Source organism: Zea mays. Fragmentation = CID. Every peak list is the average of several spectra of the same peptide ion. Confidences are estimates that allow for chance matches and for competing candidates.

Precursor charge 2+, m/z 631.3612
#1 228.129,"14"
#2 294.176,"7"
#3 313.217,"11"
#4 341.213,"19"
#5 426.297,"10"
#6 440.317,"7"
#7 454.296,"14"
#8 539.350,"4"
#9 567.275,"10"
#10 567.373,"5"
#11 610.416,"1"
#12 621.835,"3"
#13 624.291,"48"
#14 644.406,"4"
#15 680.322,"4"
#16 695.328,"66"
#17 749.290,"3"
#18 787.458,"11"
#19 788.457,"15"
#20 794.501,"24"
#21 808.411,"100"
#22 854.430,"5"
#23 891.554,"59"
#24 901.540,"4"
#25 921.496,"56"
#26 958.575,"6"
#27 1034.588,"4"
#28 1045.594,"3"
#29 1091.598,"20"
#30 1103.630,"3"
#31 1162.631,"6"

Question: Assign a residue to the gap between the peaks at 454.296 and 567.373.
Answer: A difference of 113.077 is observed; it matches leucine or isoleucine (L/I), residue mass 113.084.

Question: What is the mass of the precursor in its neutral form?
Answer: By the relation M = (m/z − 1.00728) × 2, M is 1260.708 Da.

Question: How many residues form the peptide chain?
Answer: A total of 13 residues.

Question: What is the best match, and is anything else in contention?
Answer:
1) VAGLILAGSADFK, near certain

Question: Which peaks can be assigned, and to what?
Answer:
mz,ion
294.176,y2
567.275,y5
624.291,y6
695.328,y7
808.411,y8
921.496,y9
1034.588,y10
1091.598,y11
1162.631,y12
228.129,b3
341.213,b4
454.296,b5
567.373,b6
313.217,a4
426.297,a5